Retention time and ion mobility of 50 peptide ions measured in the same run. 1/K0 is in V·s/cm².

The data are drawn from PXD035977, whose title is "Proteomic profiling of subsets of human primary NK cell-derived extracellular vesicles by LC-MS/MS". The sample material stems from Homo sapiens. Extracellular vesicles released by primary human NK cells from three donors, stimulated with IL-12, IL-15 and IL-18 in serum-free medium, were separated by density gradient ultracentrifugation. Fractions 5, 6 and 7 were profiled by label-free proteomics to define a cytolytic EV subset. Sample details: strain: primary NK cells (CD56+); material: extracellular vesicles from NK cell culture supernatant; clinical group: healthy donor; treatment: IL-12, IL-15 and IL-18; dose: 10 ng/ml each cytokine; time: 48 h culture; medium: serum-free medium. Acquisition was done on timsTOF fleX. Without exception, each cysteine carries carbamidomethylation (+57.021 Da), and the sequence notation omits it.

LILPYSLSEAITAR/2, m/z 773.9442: 46.5 min, 1/K0 1.058
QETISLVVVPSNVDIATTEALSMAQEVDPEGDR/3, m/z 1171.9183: 59.8 min, 1/K0 1.131
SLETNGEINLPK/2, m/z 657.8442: 23.1 min, 1/K0 0.941
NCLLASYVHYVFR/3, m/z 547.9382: 41.5 min, 1/K0 0.862
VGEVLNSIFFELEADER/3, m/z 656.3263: 55.8 min, 1/K0 0.917
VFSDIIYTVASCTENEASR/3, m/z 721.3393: 45.2 min, 1/K0 0.974
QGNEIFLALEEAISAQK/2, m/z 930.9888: 56.3 min, 1/K0 1.152
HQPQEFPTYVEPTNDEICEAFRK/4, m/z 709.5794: 30.3 min, 1/K0 0.919
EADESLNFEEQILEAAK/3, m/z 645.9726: 45.3 min, 1/K0 0.872
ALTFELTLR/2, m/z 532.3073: 37.1 min, 1/K0 0.869
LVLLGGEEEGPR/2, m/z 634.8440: 25.5 min, 1/K0 0.963
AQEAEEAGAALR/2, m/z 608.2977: 11.2 min, 1/K0 0.890
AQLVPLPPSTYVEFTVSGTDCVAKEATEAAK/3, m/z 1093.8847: 50.4 min, 1/K0 1.152
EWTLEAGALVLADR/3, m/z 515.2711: 45.6 min, 1/K0 0.855
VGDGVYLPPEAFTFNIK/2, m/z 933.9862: 49.2 min, 1/K0 1.151
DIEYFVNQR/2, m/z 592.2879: 26.2 min, 1/K0 0.897
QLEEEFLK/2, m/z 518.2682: 23.0 min, 1/K0 0.860
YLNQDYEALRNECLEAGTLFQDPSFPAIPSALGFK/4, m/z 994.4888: 56.7 min, 1/K0 1.102
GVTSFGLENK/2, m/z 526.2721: 18.7 min, 1/K0 0.859
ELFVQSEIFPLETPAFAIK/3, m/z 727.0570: 57.7 min, 1/K0 0.990
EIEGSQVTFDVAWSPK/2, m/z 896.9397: 36.9 min, 1/K0 1.134
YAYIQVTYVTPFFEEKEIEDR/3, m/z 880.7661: 46.1 min, 1/K0 0.993
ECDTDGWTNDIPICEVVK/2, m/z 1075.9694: 42.4 min, 1/K0 1.202
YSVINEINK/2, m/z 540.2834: 19.0 min, 1/K0 0.866
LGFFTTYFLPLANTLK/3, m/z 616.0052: 60.6 min, 1/K0 0.909
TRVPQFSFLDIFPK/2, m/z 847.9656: 49.5 min, 1/K0 1.118
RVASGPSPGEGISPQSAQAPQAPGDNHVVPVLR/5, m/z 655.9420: 24.9 min, 1/K0 0.977
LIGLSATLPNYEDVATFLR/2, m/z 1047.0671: 56.8 min, 1/K0 1.222
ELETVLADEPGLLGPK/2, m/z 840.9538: 39.8 min, 1/K0 1.088
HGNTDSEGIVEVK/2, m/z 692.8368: 10.5 min, 1/K0 0.963
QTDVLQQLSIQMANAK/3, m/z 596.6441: 39.7 min, 1/K0 0.878
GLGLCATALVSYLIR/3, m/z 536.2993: 57.0 min, 1/K0 0.860
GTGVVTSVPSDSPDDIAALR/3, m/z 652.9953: 31.3 min, 1/K0 0.910
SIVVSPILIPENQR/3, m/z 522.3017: 36.8 min, 1/K0 0.863
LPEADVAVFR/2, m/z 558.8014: 28.4 min, 1/K0 0.858
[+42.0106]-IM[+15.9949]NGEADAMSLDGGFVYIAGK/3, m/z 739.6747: 38.0 min, 1/K0 0.912
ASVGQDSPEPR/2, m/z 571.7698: 8.4 min, 1/K0 0.853
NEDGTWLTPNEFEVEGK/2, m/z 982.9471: 36.5 min, 1/K0 1.127
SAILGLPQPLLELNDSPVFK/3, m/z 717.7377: 57.6 min, 1/K0 0.925
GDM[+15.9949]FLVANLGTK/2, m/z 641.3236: 28.9 min, 1/K0 0.938
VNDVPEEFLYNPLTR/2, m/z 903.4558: 44.0 min, 1/K0 1.110
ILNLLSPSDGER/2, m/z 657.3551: 29.8 min, 1/K0 0.959
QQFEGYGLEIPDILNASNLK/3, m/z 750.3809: 53.9 min, 1/K0 1.032
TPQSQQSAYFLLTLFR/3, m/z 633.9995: 56.0 min, 1/K0 0.918
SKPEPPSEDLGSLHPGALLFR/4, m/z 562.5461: 32.5 min, 1/K0 0.885
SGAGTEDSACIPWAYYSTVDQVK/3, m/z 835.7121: 40.2 min, 1/K0 1.049
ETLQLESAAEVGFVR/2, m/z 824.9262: 35.7 min, 1/K0 1.076
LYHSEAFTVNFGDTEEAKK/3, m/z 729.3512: 23.0 min, 1/K0 0.993
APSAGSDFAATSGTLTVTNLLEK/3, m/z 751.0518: 43.1 min, 1/K0 1.053
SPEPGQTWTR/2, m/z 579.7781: 11.5 min, 1/K0 0.877